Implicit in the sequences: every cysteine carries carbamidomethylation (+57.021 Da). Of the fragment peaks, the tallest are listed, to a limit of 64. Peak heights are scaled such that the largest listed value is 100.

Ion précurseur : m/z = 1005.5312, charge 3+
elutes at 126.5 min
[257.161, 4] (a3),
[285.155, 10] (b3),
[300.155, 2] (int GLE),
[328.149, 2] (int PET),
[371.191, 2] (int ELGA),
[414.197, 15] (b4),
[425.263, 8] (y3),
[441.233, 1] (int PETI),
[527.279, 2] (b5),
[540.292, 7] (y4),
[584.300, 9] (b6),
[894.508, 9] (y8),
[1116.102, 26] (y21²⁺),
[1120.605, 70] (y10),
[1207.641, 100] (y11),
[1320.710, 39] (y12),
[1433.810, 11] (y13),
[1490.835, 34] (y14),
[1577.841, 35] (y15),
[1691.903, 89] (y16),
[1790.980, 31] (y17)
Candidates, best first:
* (carb)-AGLELGAEPETIVNSGLISPEGLAIDHIR - fair, 80%
* another sequence or form - speculative, 20%

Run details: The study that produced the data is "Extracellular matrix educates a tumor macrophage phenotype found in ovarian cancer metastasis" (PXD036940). Sample: Homo sapiens. Recorded for this sample: clinical group: ovarian cancer metastasis; extract: ECM enrichment, urea solubilization, trypsin digest. Proteins were proteolysed with trypsin. Mass spectrometer used: Q Exactive.